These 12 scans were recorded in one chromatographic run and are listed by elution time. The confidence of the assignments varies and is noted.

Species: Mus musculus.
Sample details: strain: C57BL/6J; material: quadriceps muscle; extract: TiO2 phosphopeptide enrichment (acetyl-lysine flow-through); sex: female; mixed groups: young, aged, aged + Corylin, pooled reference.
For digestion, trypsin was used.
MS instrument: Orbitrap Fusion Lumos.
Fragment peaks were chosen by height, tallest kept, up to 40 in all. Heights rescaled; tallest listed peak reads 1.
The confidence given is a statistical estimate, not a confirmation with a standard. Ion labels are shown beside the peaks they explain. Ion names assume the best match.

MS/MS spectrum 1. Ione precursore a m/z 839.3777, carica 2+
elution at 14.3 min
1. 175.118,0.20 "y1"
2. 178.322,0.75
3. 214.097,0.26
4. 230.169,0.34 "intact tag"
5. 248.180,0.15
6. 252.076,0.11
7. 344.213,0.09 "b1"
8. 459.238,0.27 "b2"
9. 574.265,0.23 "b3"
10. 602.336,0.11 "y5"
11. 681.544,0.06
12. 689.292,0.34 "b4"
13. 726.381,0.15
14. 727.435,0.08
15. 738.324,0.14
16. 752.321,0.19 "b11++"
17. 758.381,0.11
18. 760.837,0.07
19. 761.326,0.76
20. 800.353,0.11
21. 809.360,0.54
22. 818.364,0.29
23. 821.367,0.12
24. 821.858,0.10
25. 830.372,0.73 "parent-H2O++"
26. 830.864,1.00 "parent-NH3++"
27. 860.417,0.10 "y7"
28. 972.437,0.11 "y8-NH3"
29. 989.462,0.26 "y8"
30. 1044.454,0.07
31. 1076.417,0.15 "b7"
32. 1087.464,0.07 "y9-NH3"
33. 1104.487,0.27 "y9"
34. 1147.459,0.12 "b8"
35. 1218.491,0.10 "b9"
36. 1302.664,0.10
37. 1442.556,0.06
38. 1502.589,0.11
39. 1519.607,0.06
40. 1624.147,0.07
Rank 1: [TMT6plex]-NDDDEEEAARER - firm

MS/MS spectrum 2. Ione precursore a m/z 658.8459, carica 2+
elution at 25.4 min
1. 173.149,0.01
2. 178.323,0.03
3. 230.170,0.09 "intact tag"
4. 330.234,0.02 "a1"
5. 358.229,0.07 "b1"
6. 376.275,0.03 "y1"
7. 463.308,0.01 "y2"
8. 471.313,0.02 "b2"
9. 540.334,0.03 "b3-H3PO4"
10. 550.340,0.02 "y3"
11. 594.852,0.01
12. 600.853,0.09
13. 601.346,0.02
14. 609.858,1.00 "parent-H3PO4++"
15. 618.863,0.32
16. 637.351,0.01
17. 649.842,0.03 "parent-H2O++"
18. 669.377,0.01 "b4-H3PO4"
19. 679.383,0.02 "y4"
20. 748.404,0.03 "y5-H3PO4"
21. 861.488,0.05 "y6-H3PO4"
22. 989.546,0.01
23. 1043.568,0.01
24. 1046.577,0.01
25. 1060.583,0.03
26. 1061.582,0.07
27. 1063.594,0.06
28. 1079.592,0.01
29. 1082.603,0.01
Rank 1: [TMT6plex]-QLS[Phospho]ESSK[TMT6plex] - good

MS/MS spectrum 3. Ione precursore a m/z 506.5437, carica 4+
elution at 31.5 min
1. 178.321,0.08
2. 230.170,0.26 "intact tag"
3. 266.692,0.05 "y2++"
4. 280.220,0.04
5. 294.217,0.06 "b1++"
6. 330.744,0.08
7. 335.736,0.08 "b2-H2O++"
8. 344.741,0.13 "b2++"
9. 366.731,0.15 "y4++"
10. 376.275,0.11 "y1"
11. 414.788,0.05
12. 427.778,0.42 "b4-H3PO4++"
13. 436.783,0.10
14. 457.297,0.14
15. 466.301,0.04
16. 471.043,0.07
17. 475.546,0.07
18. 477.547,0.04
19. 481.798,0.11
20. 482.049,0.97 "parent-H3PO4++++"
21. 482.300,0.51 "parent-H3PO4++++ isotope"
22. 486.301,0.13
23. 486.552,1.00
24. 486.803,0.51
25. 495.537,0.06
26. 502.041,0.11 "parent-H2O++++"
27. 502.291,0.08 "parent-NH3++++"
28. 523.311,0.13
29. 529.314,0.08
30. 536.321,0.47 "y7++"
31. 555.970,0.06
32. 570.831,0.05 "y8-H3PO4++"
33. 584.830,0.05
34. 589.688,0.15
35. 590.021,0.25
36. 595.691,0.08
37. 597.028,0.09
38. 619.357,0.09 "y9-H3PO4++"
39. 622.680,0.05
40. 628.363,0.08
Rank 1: [TMT6plex]-K[TMT6plex]TPS[Phospho]PIEAERK[TMT6plex] - good

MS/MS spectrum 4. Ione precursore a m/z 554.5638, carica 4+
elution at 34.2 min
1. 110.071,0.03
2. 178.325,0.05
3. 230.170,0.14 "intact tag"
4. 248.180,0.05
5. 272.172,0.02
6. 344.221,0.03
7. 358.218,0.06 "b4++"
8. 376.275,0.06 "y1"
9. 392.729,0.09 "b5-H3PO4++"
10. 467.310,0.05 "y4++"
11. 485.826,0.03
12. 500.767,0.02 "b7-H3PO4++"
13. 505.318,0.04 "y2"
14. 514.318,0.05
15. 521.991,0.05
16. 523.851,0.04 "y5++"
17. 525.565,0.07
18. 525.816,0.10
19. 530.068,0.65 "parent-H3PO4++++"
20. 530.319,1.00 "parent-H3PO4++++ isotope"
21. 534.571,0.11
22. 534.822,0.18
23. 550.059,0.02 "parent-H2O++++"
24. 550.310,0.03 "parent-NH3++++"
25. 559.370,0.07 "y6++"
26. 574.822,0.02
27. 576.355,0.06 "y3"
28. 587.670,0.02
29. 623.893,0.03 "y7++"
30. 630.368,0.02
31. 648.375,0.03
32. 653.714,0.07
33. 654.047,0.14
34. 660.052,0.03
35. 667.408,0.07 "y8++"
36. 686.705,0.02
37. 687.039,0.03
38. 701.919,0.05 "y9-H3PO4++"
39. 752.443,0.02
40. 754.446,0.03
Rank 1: [TMT6plex]-VRTES[Phospho]SEALK[TMT6plex]AEK[TMT6plex] - good

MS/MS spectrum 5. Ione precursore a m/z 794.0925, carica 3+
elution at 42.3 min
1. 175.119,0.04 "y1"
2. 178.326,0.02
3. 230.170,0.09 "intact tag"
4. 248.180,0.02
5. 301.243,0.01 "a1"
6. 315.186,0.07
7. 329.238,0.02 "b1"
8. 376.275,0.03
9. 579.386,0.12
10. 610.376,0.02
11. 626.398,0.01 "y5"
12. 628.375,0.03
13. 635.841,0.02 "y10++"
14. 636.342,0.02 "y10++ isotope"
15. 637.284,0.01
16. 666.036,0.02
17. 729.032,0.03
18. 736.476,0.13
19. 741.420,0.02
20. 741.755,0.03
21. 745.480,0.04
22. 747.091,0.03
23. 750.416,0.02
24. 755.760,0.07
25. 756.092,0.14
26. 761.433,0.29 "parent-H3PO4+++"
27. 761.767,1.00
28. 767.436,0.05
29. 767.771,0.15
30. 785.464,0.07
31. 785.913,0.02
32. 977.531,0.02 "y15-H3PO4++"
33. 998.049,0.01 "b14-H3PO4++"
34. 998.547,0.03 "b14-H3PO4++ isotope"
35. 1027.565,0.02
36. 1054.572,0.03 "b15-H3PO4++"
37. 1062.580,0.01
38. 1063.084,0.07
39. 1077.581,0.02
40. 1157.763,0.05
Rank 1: [TMT6plex]-VGAS[Phospho]K[TMT6plex]EEREETPIQLR - tentative; else [TMT6plex]-VGASK[TMT6plex]EEREET[Phospho]PIQLR - speculative
The peaks do not settle the modification site.

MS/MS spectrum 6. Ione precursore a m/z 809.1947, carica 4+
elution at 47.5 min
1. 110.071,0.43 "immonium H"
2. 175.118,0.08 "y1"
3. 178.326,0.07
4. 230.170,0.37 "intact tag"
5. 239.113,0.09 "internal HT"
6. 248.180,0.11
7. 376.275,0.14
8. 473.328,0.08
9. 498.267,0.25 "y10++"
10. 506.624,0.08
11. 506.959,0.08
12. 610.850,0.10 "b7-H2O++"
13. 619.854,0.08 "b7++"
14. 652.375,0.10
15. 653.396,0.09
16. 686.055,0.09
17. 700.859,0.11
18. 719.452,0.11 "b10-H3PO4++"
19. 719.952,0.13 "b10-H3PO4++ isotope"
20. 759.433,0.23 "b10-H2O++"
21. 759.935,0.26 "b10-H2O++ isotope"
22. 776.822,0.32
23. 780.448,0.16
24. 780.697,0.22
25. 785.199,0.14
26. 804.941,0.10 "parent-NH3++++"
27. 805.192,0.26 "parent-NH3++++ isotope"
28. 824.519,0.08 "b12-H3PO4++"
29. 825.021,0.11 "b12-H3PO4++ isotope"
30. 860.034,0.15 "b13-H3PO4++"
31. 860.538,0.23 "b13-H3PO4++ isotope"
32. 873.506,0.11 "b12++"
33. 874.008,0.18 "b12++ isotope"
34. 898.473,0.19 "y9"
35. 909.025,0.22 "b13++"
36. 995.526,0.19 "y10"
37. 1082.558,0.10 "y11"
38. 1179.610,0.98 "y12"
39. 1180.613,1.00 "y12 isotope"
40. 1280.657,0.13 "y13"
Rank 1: [TMT6plex]-RK[TMT6plex]S[Phospho]AGSIPLSPLAHTPSPPATAASPQR - tentative; else [TMT6plex]-RK[TMT6plex]SAGS[Phospho]IPLSPLAHTPSPPATAASPQR - speculative; else [TMT6plex]-RK[TMT6plex]SAGSIPLS[Phospho]PLAHTPSPPATAASPQR - speculative
The peaks do not settle the modification site.

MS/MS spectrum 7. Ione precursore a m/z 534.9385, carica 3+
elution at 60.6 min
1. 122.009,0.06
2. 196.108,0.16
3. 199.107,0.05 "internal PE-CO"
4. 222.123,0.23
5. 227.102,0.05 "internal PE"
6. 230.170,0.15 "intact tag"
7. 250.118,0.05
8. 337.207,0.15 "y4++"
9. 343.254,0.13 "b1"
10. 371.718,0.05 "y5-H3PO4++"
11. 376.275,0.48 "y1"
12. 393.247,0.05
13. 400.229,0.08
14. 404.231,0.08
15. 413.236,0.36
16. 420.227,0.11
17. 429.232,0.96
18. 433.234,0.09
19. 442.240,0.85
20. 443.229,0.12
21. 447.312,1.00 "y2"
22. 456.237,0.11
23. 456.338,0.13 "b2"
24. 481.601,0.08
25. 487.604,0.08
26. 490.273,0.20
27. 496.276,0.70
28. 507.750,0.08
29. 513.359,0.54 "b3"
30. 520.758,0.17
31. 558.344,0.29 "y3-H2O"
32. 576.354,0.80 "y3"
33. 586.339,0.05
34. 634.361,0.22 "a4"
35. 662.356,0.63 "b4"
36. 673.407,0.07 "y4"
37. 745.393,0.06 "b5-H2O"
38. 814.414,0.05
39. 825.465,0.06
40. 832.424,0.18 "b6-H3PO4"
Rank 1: [TMT6plex]-LLGC[Methylthio]TS[Phospho]PEAK[TMT6plex] - good

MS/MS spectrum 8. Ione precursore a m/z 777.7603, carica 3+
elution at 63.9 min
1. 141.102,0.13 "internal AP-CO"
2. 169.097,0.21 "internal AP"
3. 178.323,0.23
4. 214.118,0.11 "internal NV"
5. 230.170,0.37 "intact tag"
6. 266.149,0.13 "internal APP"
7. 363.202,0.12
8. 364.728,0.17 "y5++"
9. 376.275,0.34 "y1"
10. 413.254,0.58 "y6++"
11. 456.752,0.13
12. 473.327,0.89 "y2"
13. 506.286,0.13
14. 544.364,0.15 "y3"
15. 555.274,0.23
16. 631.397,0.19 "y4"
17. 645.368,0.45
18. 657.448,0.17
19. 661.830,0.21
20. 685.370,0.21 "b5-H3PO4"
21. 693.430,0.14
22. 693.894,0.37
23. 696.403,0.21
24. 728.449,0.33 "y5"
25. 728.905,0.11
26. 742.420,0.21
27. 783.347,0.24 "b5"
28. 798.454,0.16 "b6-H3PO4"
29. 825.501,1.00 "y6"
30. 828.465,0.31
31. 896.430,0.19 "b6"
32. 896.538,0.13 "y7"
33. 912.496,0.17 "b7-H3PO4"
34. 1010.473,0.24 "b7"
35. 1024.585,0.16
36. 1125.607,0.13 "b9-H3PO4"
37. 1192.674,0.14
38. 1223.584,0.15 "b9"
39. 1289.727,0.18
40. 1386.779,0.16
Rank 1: [TMT6plex]-SIS[Phospho]GEINVNVIAPPSAPK[TMT6plex] - fair; else [TMT6plex]-S[Phospho]ISGEINVNVIAPPSAPK[TMT6plex] - speculative
The peaks do not settle the modification site.

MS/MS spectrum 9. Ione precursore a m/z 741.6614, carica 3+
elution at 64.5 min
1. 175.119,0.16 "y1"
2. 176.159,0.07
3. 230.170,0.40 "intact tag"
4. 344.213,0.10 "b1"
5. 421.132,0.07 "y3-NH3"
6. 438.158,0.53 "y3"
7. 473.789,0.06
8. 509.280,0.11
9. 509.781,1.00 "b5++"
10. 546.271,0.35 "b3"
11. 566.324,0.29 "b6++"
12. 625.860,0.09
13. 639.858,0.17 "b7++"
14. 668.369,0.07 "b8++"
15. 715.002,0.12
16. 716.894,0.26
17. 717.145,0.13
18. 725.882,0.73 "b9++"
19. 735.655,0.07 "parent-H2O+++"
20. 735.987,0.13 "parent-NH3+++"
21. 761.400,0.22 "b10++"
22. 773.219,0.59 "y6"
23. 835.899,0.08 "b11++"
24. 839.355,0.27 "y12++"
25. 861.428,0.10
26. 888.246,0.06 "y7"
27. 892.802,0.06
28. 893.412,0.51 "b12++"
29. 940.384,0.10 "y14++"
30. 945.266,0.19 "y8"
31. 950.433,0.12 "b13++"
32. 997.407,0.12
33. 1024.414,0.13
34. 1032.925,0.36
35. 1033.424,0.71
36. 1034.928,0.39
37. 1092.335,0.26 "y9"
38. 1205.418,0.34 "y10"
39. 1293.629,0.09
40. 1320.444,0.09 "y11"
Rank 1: [TMT6plex]-NSDK[TMT6plex]DIFGDAC[Methylthio]DNC[Methylthio]R - firm

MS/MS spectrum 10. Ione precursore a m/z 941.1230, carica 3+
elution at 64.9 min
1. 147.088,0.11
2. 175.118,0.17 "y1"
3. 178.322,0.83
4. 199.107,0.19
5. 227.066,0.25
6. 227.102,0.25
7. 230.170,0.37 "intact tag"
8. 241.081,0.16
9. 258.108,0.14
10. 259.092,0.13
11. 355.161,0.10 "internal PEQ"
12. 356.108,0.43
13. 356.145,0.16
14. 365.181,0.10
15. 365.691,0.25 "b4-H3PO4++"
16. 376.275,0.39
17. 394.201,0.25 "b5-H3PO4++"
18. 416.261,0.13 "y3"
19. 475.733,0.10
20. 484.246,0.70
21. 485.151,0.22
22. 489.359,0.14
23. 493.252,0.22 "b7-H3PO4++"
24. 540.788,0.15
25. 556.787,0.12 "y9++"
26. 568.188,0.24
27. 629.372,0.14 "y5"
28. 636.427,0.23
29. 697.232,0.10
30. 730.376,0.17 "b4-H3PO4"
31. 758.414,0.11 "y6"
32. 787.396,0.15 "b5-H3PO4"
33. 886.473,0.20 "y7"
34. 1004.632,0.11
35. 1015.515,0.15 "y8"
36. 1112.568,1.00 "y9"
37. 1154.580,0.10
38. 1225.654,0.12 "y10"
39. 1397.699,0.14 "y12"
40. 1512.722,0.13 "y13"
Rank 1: [Acetyl]-S[Phospho]M[Oxidation]NK[TMT6plex]GPTLLDGDLPEQENVLQR - firm

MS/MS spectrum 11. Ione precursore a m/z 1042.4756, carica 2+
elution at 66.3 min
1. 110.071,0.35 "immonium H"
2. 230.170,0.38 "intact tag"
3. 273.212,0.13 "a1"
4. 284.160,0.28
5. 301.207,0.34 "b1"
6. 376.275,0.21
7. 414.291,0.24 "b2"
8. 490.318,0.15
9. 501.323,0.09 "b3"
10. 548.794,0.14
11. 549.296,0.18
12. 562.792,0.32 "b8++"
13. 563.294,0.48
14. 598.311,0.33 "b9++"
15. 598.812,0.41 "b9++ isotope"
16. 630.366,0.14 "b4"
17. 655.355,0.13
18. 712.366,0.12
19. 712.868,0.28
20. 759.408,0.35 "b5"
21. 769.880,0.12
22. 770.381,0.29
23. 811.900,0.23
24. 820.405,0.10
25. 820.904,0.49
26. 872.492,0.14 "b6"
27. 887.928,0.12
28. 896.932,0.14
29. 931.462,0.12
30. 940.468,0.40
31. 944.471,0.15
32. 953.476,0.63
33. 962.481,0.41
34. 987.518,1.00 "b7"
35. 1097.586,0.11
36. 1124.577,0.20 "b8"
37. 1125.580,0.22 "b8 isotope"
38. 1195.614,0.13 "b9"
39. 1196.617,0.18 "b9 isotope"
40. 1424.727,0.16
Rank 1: [TMT6plex]-AISEELDHALNDM[Oxidation]TS[Phospho]I - tentative; else [TMT6plex]-AISEELDHALNDM[Oxidation]T[Phospho]SI - tentative
The peaks do not settle the modification site.

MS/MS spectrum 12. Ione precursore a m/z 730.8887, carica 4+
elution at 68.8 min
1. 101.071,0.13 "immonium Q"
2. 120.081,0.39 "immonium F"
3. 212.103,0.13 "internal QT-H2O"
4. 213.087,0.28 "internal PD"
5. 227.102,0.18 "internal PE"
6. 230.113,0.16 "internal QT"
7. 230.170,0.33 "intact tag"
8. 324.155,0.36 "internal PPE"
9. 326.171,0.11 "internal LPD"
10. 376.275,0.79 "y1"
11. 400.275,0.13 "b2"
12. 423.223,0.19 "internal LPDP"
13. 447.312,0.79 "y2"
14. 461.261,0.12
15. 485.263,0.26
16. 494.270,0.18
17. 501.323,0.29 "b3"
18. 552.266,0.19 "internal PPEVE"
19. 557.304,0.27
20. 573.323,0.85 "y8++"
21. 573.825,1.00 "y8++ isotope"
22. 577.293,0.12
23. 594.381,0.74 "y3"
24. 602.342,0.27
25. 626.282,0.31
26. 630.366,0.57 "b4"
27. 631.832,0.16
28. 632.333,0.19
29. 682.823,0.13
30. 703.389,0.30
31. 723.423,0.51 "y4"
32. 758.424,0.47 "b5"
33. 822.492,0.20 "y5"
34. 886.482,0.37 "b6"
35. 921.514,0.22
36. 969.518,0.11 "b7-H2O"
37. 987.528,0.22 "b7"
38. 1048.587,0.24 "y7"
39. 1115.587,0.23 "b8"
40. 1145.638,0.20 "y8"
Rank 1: [TMT6plex]-GLTEQQTQFTSLPDPPEVEFAK[TMT6plex] - firm